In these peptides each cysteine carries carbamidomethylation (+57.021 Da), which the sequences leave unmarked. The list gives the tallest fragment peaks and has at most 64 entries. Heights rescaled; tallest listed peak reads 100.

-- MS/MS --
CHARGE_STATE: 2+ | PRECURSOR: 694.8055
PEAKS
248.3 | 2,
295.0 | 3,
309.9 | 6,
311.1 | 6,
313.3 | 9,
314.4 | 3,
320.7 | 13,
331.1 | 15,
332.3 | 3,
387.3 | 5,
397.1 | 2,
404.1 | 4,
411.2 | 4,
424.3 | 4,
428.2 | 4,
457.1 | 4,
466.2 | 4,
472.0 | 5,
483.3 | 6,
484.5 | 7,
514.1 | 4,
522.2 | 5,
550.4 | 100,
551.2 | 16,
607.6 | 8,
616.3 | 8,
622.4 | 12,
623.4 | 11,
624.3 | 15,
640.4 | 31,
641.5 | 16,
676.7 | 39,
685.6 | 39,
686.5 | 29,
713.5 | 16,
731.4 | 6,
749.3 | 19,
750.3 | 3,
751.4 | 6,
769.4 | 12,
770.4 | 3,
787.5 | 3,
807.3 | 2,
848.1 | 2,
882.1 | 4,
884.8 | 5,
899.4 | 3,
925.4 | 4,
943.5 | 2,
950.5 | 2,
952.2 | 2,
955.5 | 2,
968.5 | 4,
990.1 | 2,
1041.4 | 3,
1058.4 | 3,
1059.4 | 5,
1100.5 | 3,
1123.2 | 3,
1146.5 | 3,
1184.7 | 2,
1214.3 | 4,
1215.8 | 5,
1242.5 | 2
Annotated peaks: 331.1: y2 +RR | 640.4: y5 +PPD | 769.4: y6 +E | 550.4: y10(2+) | 404.1: b5 | 749.3: b8 +SEE | 943.5: b10 +PP | 1058.4: b11 +D | 313.3: y2-H2O | 428.2: y3-H2O | 622.4: y5-H2O | 751.4: y6-H2O | 968.5: y8-NH3 | 731.4: b8-H2O | 925.4: b10-H2O | 607.6: y11(2+) or b12(2+) | 685.6: parent-H2O(2+) | 641.5: y5 isotope | 750.3: b8 isotope | 770.4: y6 isotope
Peptide candidates:
#1 SSDGGSEEPPDRR | 99%
Mods: none | Error: +0.0 ppm | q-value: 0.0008 | Source protein: Protein TANC2 (TANC2, Q9HCD6) | Location: 21-33 | Observed mass: 1387.596 Da | Order not shown by the fragments: S1-D3, S6-E7

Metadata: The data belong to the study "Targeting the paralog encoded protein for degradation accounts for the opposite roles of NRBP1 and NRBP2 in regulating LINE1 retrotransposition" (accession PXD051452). The sample derives from Homo sapiens. Digestion protease: trypsin. MS2 resolution: low (0.5 m/z tolerance).